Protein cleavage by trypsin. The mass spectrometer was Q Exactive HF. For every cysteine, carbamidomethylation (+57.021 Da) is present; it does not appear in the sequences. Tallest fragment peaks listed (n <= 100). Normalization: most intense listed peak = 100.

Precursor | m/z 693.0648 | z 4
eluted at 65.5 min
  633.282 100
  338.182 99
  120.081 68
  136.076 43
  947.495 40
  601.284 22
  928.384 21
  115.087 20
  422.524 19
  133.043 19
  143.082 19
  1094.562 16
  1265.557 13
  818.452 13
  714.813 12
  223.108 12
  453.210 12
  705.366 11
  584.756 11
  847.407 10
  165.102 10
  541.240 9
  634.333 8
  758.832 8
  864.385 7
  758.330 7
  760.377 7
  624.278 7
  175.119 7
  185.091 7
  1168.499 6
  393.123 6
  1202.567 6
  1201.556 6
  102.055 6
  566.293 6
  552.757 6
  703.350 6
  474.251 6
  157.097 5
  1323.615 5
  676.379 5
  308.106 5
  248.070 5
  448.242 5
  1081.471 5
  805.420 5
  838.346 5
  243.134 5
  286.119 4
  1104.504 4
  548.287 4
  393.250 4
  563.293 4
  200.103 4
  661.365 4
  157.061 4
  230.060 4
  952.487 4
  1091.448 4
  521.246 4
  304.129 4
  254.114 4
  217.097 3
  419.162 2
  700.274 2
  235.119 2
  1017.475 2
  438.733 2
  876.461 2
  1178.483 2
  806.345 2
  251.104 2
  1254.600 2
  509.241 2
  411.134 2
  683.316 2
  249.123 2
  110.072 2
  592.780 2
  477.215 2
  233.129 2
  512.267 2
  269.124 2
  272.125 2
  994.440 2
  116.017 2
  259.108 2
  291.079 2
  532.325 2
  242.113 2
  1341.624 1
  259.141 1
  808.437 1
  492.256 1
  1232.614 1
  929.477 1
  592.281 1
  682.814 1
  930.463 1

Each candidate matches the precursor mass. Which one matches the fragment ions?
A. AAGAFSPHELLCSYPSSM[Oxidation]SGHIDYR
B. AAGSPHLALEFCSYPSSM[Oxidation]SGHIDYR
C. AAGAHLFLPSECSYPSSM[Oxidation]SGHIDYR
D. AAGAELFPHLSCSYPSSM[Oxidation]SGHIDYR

Candidate B. Ion types: b and y; matched: 24 for A, 30 for B, 24 for C and 24 for D.

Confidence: 99%
Assigned peaks: 102.055: imm(E) | 110.072: imm(H) | 115.087: a(2) | 120.081: imm(F) | 133.043: imm(C(cam)) | 136.076: imm(Y) | 143.082: b(2) | 157.097: int(SP-CO) | 175.119: y(1) | 185.091: int(SP) | 200.103: b(3) | 223.108: int(SY-CO) | 230.060: int(CS-H2O) | 235.119: y(5)+++ | 242.113: int(GSP) | 243.134: int(LE) | 248.070: int(CS) | 251.104: int(SY) | 254.114: int(PSS-H2O) | 269.124: b(4)-H2O | 272.125: int(PSS) | 308.106: int(FC) | 338.182: y(2) | 393.123: int(CSY-H2O) | 411.134: int(CSY) | 419.162: int(PSSM[Oxidation]) | 422.524: y(11)+++ | 453.210: y(3) | 474.251: b(10)++ | 509.241: y(9)-CH4SO++ | 521.246: b(6) | 532.325: int(PHLAL) | 541.240: y(9)++ | 548.287: y(4)-H2O | 552.757: y(10)-CH4SO++ | 566.293: y(4) | 584.756: y(10)++ | 601.284: y(11)-CH4SO++ | 624.278: y(11)-H2O++ | 633.282: y(11)++ | 634.333: b(7) | 661.365: int(PHLALE) | 682.814: y(12)-CH4SO++ | 683.316: y(12)-CH4SO++ iso1 | 703.350: y(5) | 705.366: b(8) | 714.813: y(12)++ | 758.330: y(13)++ | 758.832: y(13)++ iso1 | 760.377: y(6) | 806.345: y(14)-CH4SO++ | 818.452: b(9) | 838.346: y(14)++ | 847.407: y(7) | 929.477: b(10)-H2O | 947.495: b(10) | 994.440: y(8) | 1017.475: y(9)-CH4SO | 1081.471: y(9) | 1094.562: b(11) | 1104.504: y(10)-CH4SO | 1168.499: y(10) | 1201.556: y(11)-CH4SO | 1202.567: y(11)-CH4SO iso1 | 1254.600: b(12) | 1265.557: y(11) | 1323.615: b(13)-H2O | 1341.624: b(13)